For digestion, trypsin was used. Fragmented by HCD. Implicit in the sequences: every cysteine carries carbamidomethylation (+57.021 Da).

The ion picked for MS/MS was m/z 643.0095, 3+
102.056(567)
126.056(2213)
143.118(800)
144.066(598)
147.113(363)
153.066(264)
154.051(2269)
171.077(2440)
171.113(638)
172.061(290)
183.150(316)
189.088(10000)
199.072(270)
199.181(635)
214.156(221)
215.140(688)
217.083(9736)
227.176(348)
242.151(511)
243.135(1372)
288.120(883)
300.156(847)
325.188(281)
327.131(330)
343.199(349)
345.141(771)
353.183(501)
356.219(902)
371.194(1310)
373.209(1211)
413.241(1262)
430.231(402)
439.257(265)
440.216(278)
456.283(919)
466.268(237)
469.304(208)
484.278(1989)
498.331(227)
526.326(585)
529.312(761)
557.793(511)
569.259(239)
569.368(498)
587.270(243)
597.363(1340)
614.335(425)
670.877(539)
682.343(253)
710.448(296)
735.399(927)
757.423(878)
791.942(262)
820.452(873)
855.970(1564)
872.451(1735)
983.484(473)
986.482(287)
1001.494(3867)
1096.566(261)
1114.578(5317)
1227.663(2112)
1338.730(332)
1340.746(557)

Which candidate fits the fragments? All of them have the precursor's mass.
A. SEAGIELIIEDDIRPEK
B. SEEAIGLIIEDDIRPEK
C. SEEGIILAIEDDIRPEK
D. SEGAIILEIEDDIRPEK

(A)
Matched b and y ions stand at 20 for A, 15 for B, 10 for C and 13 for D.

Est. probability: 99%
Peak identities: 102.056 (immonium E); 143.118 (int. GI-CO); 147.113 (y1); 171.113 (int. GI); 189.088 (a2); 199.072 (b2-H2O); 199.181 (int. LI-CO); 215.140 (int. IE-CO); 217.083 (b2); 227.176 (int. LI); 242.151 (int. AGI); 243.135 (int. IE); 288.120 (b3); 300.156 (int. GIE); 327.131 (b4-H2O); 345.141 (b4); 356.219 (int. IEL); 371.194 (int. EAGI); 373.209 (y3); 413.241 (int. GIEL); 440.216 (b5-H2O); 469.304 (int. IELI); 529.312 (y4); 557.793 (y9++); 569.259 (b6-H2O); 587.270 (b6); 614.335 (y10++); 670.877 (y11++); 682.343 (b7-H2O); 735.399 (y12++); 757.423 (y6); 791.942 (y13++); 820.452 (y14++); 855.970 (y15++); 872.451 (y7); 983.484 (y8-H2O); 1001.494 (y8); 1096.566 (y9-H2O); 1114.578 (y9); 1227.663 (y10); 1340.746 (y11)